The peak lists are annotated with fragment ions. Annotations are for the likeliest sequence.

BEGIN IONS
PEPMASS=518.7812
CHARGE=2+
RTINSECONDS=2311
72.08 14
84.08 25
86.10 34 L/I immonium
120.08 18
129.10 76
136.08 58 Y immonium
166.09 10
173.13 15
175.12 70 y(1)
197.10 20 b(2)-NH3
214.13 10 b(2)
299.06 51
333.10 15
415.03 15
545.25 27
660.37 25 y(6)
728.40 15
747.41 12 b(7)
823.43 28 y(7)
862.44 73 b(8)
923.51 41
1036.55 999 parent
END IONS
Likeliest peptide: GRYGSIIDR, probability 99%
Modified residues: none
Molecular formula: C44H73N15O14
Calculated mass: 1035.5461 Da
Share of listed intensity explained: 80%
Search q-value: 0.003
Species: Homo sapiens
Neutral mass: 1035.548 Da
Residues the ladder does not order: G1-R2, G4-I7

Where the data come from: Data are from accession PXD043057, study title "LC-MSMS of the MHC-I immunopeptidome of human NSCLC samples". Sample from Homo sapiens. Conditions of this sample: material: lung tumor tissue; clinical group: non-small cell lung carcinoma; extract: MHC class I immunoprecipitation (W6/32), eluted peptides. Prep note: protease digestion skipped. Note that the instrument was orbitrap.